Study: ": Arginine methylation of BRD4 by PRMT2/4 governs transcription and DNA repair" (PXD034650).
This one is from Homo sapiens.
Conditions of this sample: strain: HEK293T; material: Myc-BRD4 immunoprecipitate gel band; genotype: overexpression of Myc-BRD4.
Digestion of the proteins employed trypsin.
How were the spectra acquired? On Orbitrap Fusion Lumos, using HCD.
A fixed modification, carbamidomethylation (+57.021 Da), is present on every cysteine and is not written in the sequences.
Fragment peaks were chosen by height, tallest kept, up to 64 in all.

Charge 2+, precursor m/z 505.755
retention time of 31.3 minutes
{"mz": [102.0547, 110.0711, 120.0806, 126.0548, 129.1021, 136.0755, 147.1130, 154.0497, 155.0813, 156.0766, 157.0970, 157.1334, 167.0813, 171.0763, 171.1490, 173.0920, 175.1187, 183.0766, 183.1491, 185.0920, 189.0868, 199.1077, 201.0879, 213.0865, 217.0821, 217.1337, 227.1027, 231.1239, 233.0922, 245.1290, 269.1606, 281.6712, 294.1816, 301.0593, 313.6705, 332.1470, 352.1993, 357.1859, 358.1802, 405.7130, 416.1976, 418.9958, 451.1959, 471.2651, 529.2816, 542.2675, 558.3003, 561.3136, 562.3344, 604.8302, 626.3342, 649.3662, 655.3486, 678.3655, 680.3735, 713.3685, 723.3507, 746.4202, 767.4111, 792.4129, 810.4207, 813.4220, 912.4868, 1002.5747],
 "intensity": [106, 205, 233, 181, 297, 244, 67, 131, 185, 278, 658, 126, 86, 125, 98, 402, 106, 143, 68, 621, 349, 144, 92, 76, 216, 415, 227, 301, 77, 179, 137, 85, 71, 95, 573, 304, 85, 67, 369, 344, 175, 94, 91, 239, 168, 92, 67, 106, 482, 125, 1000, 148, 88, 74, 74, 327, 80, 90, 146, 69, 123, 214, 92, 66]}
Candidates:
#1 EAPSPLM[Oxidation]IH, very strong, 99%
Mods: oxidation on M7
Formula: C44H71N11O14S
Theoretical neutral mass: 1009.4903 Da
Intensity explained: 46%
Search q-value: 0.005
Source protein: Bromodomain-containing protein 4 (BRD4, O60885)
Position in protein: 1061-1069
Fragment annotation:
y5: 626.3342
y5(2+): 313.6705
y5-CH4SO: 562.3344
a2: 173.0920
PLM[Oxidation] internal: 358.1802
y7(2+): 405.7130
y6: 713.3685
y1: 156.0766
PLM[Oxidation]I internal: 471.2651
H immonium: 110.0711
y3: 416.1976
y4: 529.2816
y6-CH4SO: 649.3662
b2-H2O: 183.0766
y2: 269.1606
y7: 810.4207
a1: 102.0547
PSPLM[Oxidation] internal: 542.2675
b2: 201.0879
y7-CH4SO: 746.4202
PSPLM[Oxidation]I internal: 655.3486
y3-CH4SO: 352.1993
y5-CH4SO(2+): 281.6712
y7-H2O: 792.4129
y6(2+): 357.1859